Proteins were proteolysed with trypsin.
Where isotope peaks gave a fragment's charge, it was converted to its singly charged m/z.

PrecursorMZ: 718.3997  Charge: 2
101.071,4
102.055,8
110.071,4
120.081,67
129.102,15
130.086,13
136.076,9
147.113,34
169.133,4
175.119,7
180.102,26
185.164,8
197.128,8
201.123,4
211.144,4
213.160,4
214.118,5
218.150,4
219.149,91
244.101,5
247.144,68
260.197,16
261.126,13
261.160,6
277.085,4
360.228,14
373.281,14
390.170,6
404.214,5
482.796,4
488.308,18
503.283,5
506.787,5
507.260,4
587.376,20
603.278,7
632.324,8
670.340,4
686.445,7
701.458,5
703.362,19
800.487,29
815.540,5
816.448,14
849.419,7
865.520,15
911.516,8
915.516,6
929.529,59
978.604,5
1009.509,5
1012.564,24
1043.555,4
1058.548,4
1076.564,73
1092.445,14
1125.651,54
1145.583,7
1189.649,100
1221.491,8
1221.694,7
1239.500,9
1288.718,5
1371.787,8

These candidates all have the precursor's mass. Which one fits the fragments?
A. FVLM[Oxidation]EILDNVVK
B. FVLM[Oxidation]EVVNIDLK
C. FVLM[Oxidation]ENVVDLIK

C: FVLM[Oxidation]ENVVDLIK.

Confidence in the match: very high, 99%
Explained peaks: immonium E = 102.055, immonium F = 120.081, y1-H2O = 129.102, y1-NH3 = 130.086, y1 = 147.113, int. VL-CO = 185.164, int. VL = 213.160, int. NV = 214.118, a2 = 219.149, b2 = 247.144, y2 = 260.197, int. LM[Oxidation] = 261.126, int. M[Oxidation]E = 277.085, b3 = 360.228, y3 = 373.281, int. LM[Oxidation]E = 390.170, y4 = 488.308, b4 = 507.260, y5 = 587.376, y6 = 686.445, y7 = 800.487, b7 = 849.419, y8-H2O = 911.516, y8 = 929.529, y9-CH4SO = 1012.564, y9-H2O = 1058.548, y9 = 1076.564, y10-CH4SO = 1125.651, y10 = 1189.649, y11 = 1288.718